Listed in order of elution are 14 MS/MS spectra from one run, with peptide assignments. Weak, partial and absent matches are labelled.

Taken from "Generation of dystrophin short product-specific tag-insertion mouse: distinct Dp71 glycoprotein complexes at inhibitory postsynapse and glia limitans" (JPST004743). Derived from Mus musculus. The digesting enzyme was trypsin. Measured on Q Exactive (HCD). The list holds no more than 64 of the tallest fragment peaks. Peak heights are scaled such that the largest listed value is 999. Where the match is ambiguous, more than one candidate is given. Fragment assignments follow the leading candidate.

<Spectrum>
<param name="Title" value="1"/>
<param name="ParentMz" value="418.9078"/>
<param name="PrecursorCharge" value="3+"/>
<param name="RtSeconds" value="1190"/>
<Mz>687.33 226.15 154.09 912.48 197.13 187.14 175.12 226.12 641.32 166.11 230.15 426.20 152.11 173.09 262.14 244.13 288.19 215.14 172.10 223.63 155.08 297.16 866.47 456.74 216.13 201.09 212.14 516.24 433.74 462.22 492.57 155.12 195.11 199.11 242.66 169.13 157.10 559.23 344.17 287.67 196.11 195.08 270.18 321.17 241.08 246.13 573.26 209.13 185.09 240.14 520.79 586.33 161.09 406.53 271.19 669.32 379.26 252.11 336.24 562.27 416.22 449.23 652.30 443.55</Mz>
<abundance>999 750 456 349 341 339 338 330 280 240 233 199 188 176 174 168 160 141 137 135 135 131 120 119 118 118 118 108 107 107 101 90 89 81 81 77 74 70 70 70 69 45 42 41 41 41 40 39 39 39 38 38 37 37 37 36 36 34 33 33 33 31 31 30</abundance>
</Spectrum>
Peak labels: y6 = 687.33 | y8 = 912.48 | b2-H2O = 197.13 | a2 = 187.14 | int PQAE = 426.20 | y2 = 262.14 | y2-H2O = 244.13 | b2 = 215.14 | int PQA = 297.16 | y8^2+ = 456.74 | y4 = 462.22 | y6^2+ = 344.17 | y5-NH3 = 573.26 | y9^2+ = 520.79 | y6-H2O = 669.32
ID: LTKPKPQAES(fo)K
Estimated confidence: 90%
Other possibilities: n/a
Species: Mus musculus

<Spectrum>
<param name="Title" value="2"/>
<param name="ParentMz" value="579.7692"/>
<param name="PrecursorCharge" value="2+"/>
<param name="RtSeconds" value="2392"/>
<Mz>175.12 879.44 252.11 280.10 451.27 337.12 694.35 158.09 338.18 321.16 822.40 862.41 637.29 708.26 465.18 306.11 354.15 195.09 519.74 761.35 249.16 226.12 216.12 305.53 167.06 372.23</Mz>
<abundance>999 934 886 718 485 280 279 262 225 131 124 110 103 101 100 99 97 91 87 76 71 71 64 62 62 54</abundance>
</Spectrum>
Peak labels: y1 = 175.12 | y7 = 879.44 | a3 = 252.11 | b3 = 280.10 | y3 = 451.27 | b4 = 337.12 | y5 = 694.35 | y1-NH3 = 158.09 | y2 = 338.18 | y2-NH3 = 321.16 | y6 = 822.40 | y7-NH3 = 862.41 | b7 = 708.26 | b5 = 465.18 | int GH = 195.09
ID: (fo)-GGHGQQDLYR
Estimated confidence: 90%
Other possibilities: n/a
Species: Mus musculus

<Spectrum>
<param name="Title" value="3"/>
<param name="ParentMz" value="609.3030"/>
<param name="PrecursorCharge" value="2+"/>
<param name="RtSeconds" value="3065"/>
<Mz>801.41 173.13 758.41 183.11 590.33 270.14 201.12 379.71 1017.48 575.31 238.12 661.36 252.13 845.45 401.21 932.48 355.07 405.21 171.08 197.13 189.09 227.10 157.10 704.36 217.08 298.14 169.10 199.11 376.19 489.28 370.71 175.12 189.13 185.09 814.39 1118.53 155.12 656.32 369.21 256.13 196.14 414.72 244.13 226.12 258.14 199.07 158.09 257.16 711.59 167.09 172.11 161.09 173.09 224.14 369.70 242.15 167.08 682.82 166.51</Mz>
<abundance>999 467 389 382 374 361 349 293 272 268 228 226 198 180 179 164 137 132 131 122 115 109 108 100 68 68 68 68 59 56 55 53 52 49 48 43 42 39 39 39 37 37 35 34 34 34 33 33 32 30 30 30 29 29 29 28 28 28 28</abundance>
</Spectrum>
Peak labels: y7 = 801.41 | a2 = 173.13 | b2-H2O = 183.11 | b3-H2O = 270.14 | b2 = 201.12 | y9 = 1017.48 | y5 = 575.31 | y7^2+ = 401.21 | y3 = 405.21 | int TS-H2O = 171.08 | int TS = 189.09 | int EP = 227.10 | y6 = 704.36 | int SE = 217.08 | int PEA = 298.14 | int EP-CO = 199.11 | y1 = 175.12 | y10 = 1118.53 | int AVS = 258.14 | int SE-H2O = 199.07 | y1-NH3 = 158.09 | int TS-CO = 161.09
ID: VTSEPEAVSE(me)R
Estimated confidence: 50%
Other possibilities: VTSEPEAVSER(me) (40%)
Species: Mus musculus

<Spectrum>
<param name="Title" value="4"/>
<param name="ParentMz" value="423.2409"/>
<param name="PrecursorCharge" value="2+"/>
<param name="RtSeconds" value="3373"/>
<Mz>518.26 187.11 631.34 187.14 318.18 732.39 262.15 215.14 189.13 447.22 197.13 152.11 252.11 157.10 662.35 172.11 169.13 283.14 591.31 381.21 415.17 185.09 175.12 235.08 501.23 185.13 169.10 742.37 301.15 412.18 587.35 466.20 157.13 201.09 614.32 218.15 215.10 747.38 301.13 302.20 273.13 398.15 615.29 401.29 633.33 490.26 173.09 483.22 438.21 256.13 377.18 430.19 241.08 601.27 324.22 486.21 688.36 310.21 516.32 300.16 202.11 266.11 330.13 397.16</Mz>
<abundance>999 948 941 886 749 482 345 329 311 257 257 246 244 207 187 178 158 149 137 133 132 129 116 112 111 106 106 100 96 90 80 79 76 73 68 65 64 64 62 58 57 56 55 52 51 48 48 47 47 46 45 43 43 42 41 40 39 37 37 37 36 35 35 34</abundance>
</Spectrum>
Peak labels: y4 = 518.26 | y5 = 631.34 | a2 = 187.14 | y2 = 318.18 | y6 = 732.39 | b2 = 215.14 | y1 = 189.13 | y3 = 447.22 | b2-H2O = 197.13 | y1-NH3 = 172.11 | y4-NH3 = 501.23 | int IA = 185.13 | y2-NH3 = 301.15 | int IA-CO = 157.13 | int AE = 201.09 | y5-NH3 = 614.32 | int AE-CO = 173.09 | y3-NH3 = 430.19 | b3-H2O = 310.21 | y2-H2O = 300.16 | int AEE = 330.13
ID: LTIAEER(me)
Estimated confidence: 70%
Other possibilities: LTIAEE(me)R (15%)

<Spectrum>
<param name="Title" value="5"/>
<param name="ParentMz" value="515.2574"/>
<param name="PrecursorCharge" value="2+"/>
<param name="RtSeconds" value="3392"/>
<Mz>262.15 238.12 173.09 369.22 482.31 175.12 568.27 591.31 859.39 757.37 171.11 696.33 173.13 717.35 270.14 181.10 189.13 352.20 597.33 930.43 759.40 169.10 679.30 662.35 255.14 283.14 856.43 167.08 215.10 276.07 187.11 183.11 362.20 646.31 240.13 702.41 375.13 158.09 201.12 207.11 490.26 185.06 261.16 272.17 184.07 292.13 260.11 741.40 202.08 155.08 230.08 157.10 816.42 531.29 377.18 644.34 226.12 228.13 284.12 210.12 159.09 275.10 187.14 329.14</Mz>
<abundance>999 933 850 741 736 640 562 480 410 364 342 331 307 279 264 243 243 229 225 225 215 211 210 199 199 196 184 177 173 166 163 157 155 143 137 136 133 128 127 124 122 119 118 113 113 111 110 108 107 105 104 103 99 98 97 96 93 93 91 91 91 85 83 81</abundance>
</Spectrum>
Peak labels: y1 = 175.12 | y4 = 568.27 | y6 = 859.39 | b2 = 171.11 | y5 = 696.33 | y7 = 930.43 | y5-NH3 = 679.30 | y1-NH3 = 158.09
ID: VAYQSYE(me)R
Estimated confidence: 75%
Other possibilities: VAYQSYER(me) (10%)
Species: Mus musculus

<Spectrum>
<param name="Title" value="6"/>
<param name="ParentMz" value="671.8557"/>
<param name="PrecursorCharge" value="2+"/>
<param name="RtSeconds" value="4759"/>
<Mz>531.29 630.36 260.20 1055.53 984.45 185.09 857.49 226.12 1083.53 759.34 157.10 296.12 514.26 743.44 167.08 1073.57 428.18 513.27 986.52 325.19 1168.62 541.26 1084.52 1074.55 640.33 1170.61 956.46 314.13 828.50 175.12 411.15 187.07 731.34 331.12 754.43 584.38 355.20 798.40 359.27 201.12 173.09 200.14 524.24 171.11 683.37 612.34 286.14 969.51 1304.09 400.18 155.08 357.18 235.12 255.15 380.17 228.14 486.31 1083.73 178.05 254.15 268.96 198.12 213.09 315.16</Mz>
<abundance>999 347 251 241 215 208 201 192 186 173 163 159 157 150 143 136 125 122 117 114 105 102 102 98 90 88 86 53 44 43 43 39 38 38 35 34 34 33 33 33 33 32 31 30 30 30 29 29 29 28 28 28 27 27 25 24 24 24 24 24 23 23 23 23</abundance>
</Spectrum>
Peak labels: no ion series assigned
ID: none found

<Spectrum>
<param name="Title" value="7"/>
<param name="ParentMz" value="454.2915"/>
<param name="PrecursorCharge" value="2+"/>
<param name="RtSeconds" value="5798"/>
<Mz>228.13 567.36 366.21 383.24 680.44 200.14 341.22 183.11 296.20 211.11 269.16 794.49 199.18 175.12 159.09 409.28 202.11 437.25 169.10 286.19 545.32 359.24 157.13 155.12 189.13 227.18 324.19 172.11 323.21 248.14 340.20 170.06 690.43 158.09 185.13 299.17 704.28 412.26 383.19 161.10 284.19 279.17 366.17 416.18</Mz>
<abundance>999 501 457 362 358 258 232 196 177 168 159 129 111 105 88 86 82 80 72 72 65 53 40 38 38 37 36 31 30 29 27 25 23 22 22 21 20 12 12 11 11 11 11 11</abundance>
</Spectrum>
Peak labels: b2 = 228.13 | y5 = 567.36 | y3-NH3 = 366.21 | y3 = 383.24 | y6 = 680.44 | a2 = 200.14 | b3 = 341.22 | b2-NH3 = 211.11 | y2-NH3 = 269.16 | y7 = 794.49 | int LI-CO = 199.18 | y4-NH3 = 437.25 | int AP = 169.10 | y2 = 286.19 | int IA-CO = 157.13 | y1 = 189.13 | int LI = 227.18 | b3-NH3 = 324.19 | y1-NH3 = 172.11 | b3-H2O = 323.21 | int IA = 185.13 | int NLIA = 412.26 | y5^2+ = 284.19
ID: INLIAPPR(me)
Estimated confidence: 90%
Other possibilities: n/a
Species: Mus musculus

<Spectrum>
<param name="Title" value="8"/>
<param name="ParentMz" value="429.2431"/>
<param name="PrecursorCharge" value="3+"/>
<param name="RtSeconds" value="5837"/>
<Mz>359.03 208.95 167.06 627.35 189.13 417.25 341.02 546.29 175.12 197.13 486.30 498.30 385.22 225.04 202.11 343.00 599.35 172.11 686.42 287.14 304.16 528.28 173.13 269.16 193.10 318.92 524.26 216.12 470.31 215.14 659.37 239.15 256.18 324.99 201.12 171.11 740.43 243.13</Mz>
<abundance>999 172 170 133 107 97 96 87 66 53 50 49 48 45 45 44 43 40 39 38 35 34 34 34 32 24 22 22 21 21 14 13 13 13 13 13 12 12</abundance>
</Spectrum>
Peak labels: b5 = 627.35 | y1 = 189.13 | y3 = 417.25 | y4 = 546.29 | b4 = 498.30 | b3 = 385.22 | a5 = 599.35 | y1-NH3 = 172.11 | y2-NH3 = 287.14 | y2 = 304.16 | y4-H2O = 528.28 | a4 = 470.31 | y5 = 659.37 | b2-NH3 = 239.15 | b2 = 256.18 | b6 = 740.43
ID: VRELELELDR(me)
Estimated confidence: 60%
Other possibilities: VRELELELD(me)R (30%)
Species: Mus musculus

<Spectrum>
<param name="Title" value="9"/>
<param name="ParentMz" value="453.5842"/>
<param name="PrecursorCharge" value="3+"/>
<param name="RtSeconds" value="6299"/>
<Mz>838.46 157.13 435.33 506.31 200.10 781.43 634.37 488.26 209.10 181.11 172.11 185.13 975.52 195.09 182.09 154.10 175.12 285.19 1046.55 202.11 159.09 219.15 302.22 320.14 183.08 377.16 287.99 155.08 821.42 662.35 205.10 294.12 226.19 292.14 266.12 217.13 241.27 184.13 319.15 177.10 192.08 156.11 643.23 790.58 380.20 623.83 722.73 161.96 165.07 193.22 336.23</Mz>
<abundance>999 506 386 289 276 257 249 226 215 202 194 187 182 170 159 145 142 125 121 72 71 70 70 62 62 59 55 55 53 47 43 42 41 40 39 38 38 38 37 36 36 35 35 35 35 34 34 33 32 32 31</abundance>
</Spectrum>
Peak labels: y7 = 838.46 | a2 = 157.13 | y4 = 506.31 | int AQ = 200.10 | y6 = 781.43 | y5 = 634.37 | y8^2+ = 488.26 | int AH = 209.10 | int AH-CO = 181.11 | y1-NH3 = 172.11 | b2 = 185.13 | y8 = 975.52 | int HG = 195.09 | a3 = 285.19 | y9 = 1046.55 | y2 = 302.22 | y7-NH3 = 821.42 | int GF = 205.10 | int AHG = 266.12 | int GF-CO = 177.10
ID: LAQAHGFQGFLR(me)
Estimated confidence: 75%
Other possibilities: n/a

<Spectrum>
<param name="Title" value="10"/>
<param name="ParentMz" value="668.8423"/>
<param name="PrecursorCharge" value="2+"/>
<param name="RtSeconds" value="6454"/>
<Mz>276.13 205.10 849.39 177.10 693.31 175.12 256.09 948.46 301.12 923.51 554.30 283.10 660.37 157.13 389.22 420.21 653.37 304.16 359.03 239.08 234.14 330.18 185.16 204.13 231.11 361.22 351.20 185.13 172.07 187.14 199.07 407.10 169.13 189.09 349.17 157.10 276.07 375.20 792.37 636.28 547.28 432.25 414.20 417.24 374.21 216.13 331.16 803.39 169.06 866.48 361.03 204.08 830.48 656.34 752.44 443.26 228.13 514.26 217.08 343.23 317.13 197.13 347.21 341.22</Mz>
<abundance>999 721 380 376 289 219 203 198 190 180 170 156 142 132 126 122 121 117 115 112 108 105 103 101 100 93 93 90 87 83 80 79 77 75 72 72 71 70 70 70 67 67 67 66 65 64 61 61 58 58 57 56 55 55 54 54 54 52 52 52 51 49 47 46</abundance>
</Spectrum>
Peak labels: b3 = 276.13 | b2 = 205.10 | y9 = 849.39 | a2 = 177.10 | y7 = 693.31 | y10 = 948.46 | int AL-CO = 157.13 | b4 = 389.22 | y4 = 420.21 | y2 = 234.14 | a4 = 361.22 | int AL = 185.13 | int SE-H2O = 199.07 | int SE-CO = 189.09 | y3 = 349.17 | int VG = 157.10 | y8 = 792.37 | y6 = 636.28 | y2-H2O = 216.13 | y3-H2O = 331.16 | int SE = 217.08 | int ALVG = 341.22
ID: GFALVGVGSEAS(fo)SK
Estimated confidence: 85%
Other possibilities: n/a
Species: Mus musculus

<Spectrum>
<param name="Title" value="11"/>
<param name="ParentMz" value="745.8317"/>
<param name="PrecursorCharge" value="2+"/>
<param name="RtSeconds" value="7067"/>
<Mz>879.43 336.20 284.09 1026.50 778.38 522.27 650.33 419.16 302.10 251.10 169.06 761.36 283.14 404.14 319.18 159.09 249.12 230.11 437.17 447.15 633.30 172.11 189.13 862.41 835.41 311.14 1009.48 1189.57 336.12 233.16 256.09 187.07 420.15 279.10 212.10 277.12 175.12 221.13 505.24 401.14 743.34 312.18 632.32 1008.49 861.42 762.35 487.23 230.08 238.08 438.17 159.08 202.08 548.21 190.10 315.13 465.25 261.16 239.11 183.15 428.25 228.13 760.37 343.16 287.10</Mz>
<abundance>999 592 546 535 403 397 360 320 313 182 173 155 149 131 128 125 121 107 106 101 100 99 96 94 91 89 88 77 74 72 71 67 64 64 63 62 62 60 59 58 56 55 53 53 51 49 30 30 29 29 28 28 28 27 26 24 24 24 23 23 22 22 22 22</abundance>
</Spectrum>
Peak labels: y7 = 879.43 | y2 = 336.20 | b3-H2O = 284.09 | y8 = 1026.50 | y6 = 778.38 | y4 = 522.27 | y5 = 650.33 | b3 = 302.10 | int DY-CO = 251.10 | b2-H2O = 169.06 | y6-NH3 = 761.36 | int YF-CO = 283.14 | y2-NH3 = 319.18 | int FT = 249.12 | int TQ = 230.11 | b4-H2O = 447.15 | y5-NH3 = 633.30 | y1-NH3 = 172.11 | y1 = 189.13 | y7-NH3 = 862.41 | int YF = 311.14 | y8-NH3 = 1009.48 | y9 = 1189.57 | int GDY = 336.12 | b2 = 187.07 | int DY = 279.10 | int TQ-H2O = 212.10 | int EF = 277.12 | int FT-CO = 221.13 | y4-NH3 = 505.24 | y5-H2O = 632.32 | y8-H2O = 1008.49 | y7-H2O = 861.42 | a2 = 159.08 | int QGE = 315.13 | y3 = 465.25 | y6-H2O = 760.37
ID: EGDYFTQQGEFR(me)
Estimated confidence: 90%
Other possibilities: n/a
Species: Mus musculus

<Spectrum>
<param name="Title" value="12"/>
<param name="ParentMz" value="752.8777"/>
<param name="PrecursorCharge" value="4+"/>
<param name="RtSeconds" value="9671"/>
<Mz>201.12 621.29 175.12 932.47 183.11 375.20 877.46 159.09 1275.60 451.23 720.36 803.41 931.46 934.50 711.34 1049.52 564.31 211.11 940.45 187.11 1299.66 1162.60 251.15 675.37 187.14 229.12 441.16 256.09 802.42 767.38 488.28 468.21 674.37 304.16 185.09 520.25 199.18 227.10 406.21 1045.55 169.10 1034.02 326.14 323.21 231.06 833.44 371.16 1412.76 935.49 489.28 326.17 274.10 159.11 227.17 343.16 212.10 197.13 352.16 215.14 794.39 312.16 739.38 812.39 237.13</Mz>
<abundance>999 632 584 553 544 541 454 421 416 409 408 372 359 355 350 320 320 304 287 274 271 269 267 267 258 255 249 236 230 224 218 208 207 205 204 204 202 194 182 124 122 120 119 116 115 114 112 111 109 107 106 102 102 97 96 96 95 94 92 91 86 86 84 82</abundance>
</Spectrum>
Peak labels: y6 = 621.29 | y1 = 175.12 | imm. W = 159.09 | b4 = 451.23 | y7 = 720.36 | y9 = 934.50 | b6 = 711.34 | y10 = 1049.52 | b5 = 564.31 | b8 = 940.45 | a2 = 187.11 | y12 = 1299.66 | y11 = 1162.60 | int SGE-H2O = 256.09 | int PPSGE = 468.21 | y5 = 520.25 | y4 = 406.21 | y8 = 833.44 | int PSGE = 371.16 | y13 = 1412.76 | int SGE = 274.10 | int DVH = 352.16 | b7-H2O = 794.39 | b7 = 812.39
ID: VDVHIM(ox)TQPPSGEWLHLDTLVTNSSGR as its M+3 isotope
Estimated confidence: 99%
Other possibilities: n/a
Species: Mus musculus

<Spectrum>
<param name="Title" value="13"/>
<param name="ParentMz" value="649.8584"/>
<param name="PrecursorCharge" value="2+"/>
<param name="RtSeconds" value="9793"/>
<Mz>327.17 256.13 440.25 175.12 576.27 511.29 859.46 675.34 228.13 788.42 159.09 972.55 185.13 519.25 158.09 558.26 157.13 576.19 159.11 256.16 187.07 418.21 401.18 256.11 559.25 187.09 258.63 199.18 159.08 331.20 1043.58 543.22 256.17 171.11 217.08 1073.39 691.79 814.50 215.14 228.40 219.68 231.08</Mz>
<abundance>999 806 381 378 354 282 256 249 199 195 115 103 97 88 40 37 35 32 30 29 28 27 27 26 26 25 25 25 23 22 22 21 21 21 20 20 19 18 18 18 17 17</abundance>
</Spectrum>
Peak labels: b4 = 327.17 | b3 = 256.13 | b5 = 440.25 | y1 = 175.12 | y5 = 576.27 | b6 = 511.29 | y8 = 859.46 | y6 = 675.34 | a3 = 228.13 | y7 = 788.42 | y9 = 972.55 | int LA = 185.13 | y4 = 519.25 | y1-NH3 = 158.09 | y5-H2O = 558.26 | int LA-CO = 157.13 | y3 = 418.21 | y3-NH3 = 401.18 | y5-NH3 = 559.25 | y10 = 1043.58 | int ALA = 256.17 | int GL = 171.11
ID: (fo)-GGLALALVGTQDR
Estimated confidence: 90%
Other possibilities: n/a
Species: Mus musculus

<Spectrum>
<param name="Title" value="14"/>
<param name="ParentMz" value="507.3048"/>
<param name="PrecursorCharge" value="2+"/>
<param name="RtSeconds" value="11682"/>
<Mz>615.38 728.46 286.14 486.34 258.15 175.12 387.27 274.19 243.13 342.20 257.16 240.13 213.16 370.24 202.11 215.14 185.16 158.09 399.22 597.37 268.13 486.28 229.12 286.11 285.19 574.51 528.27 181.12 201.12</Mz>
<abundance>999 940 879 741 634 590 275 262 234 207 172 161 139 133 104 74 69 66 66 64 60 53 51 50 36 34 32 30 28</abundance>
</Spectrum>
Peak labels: y5 = 615.38 | y6 = 728.46 | b3 = 286.14 | y4 = 486.34 | a3 = 258.15 | y1 = 175.12 | y3 = 387.27 | y2 = 274.19 | int LE = 243.13 | int LEV = 342.20 | y2-NH3 = 257.16 | int VL = 213.16 | y3-NH3 = 370.24 | int LE-CO = 215.14 | int VL-CO = 185.16 | y1-NH3 = 158.09 | b4 = 399.22 | y5-H2O = 597.37 | b3-H2O = 268.13 | int EV = 229.12 | b5 = 528.27 | int EV-CO = 201.12
ID: (fo)-SGLLEVLVR
Estimated confidence: 75%
Other possibilities: S(fo)GLLEVLVR (10%)
Species: Mus musculus